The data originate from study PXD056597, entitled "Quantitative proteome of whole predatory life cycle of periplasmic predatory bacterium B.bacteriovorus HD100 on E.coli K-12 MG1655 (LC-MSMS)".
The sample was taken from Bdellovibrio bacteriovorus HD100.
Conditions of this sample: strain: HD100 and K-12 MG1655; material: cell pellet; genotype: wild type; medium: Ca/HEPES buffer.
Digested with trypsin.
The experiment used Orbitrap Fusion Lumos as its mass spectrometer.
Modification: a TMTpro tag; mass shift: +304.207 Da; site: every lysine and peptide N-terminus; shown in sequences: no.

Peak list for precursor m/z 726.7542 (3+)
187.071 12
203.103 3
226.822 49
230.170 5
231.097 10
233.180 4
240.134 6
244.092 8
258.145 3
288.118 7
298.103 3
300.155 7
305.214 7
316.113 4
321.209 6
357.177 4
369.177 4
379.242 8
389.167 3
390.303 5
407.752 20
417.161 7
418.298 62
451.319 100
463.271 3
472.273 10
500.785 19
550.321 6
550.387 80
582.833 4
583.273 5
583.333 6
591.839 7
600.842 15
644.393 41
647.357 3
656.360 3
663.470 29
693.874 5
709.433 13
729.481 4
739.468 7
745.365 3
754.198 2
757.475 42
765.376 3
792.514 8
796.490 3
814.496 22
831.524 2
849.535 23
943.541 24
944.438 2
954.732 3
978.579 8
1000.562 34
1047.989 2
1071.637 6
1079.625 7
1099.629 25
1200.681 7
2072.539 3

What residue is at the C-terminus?
K, that is, lysine.

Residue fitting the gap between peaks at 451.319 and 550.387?
It works out to 99.068, which fits valine (V) (residue mass 99.068).

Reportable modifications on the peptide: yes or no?
No modification to report.

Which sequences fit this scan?
LPELGEGVTEGELVK
Chance of being right: 0.99

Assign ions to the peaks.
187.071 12 internal GE
203.103 3 internal TE-28
226.822 49 ?
230.170 5 ?
231.097 10 internal TE
233.180 4 ?
240.134 6 internal GVT-18
244.092 8 internal GEG
258.145 3 internal GVT
288.118 7 internal TEG
298.103 3 internal EGE-18
300.155 7 internal ELG
305.214 7 cleaved tag
316.113 4 internal EGE
321.209 6 ?
357.177 4 internal LGEG
369.177 4 ?
379.242 8 ?
389.167 3 ?
390.303 5 a1
407.752 20 ?
417.161 7 internal TEGE
418.298 62 b1
451.319 100 y1
463.271 3 ?
472.273 10 ?
500.785 19 ?
550.321 6 ?
550.387 80 y2
582.833 4 ?
583.273 5 internal PELGEG
583.333 6 ?
591.839 7 ?
600.842 15 ?
644.393 41 b3
647.357 3 ?
656.360 3 ?
663.470 29 y3
693.874 5 ?
709.433 13 ?
729.481 4 a4
739.468 7 b4-18
745.365 3 ?
754.198 2 ?
757.475 42 b4
765.376 3 ?
792.514 8 y4
796.490 3 b5-18
814.496 22 b5
831.524 2 y5-18
849.535 23 y5
943.541 24 b6
944.438 2 ?
954.732 3 ?
978.579 8 y6
1000.562 34 b7
1047.989 2 ?
1071.637 6 a8
1079.625 7 y7
1099.629 25 b8
1200.681 7 b9
2072.539 3 ?

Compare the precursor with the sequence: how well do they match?
Calculated m/z 726.7553 implies an error of -1.5 ppm.